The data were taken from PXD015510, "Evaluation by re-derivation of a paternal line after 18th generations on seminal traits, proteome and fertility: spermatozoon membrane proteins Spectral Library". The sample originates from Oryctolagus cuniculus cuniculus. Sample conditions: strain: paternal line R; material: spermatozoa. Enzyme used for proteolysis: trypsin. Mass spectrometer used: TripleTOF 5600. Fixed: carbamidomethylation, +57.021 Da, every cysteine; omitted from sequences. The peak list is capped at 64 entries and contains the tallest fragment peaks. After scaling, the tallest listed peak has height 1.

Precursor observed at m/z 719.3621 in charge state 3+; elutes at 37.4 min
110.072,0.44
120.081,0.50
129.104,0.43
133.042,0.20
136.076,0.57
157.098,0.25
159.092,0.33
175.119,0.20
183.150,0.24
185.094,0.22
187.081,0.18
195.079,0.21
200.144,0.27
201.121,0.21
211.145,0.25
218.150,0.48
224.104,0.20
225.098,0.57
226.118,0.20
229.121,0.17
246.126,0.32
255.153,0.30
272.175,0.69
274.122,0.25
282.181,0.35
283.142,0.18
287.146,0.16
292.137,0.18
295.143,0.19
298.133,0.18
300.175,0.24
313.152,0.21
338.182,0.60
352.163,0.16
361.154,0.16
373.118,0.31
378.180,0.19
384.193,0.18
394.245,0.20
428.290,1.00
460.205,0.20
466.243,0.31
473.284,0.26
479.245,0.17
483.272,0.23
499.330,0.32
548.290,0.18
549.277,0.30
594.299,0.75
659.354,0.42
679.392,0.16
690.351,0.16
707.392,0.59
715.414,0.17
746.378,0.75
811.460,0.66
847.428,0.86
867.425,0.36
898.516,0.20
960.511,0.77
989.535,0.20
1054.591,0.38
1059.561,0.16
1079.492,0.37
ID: SHIQQICETVLTSGENLAR
Posterior probability: 0.99
Chemical formula: C89H150N28O32S; Calculated monoisotopic mass: 2155.0692 Da; Mass error: -2.2 ppm; Share of listed intensity explained: 37%; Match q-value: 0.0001; Protein's organism: Oryctolagus cuniculus; Precursor neutral mass: 2155.064 Da; Residues the ladder does not order: S1-H2, E8-V10, G14-E15, N16-A18
Fragment ions: 110.072: imm. H, 133.042: imm. C(cam), 175.119: y1, 225.098: b2, 338.182: b3, 466.243: b4, 473.284: y4, 594.299: b5, 659.354: y6, 679.392: a6, 690.351: b6-NH3, 707.392: b6, 746.378: y7, 847.428: y8, 867.425: b7, 960.511: y9, 1079.492: b9-H2O